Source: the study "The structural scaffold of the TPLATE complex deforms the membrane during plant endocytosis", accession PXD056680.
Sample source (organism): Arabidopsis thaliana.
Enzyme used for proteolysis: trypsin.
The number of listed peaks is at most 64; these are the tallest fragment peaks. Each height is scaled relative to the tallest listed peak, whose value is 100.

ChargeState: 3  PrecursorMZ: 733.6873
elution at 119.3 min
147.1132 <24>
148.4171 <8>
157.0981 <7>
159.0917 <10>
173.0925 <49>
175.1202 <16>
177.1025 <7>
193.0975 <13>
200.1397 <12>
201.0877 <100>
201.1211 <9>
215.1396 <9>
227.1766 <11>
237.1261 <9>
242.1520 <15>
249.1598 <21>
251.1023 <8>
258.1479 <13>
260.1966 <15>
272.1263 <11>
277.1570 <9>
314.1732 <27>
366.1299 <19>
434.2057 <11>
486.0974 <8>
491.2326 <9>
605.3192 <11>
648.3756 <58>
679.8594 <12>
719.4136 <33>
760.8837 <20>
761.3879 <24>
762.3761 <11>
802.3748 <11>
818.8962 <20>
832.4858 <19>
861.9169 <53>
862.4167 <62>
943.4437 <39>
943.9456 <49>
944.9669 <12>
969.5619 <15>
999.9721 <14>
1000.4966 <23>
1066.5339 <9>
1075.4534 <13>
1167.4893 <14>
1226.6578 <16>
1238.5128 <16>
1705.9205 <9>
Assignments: 147.1132 y1; 260.1966 y2; 648.3756 y6; 719.4136 y7; 832.4858 y8; 969.5619 y9; 1226.6578 y11; 760.8837 y13++; 861.9169 y15++; 943.4437 y16++; 999.9721 y17++; 201.0877 b2; 314.1732 b3; 605.3192 y11-NH3++; 173.0925 a2; 249.1598 internal-IY-CO; 251.1023 internal-YS; 277.1570 internal-IY; 366.1299 internal-YSD; 761.3879 y13++ isotope; 862.4167 y15++ isotope; 943.9456 y16++ isotope
Candidates:
- AEIYSDYMQEHLAPSGFLK [very high]
Modifications: none
Molecular formula: C100H147N23O31S
Error: +2.1 ppm
Matched intensity: 68%
Observed mass: 2198.040 Da
Order taken from the database: A1-E2, S5-D6, Y7-M8, Q9-E10, P14-F17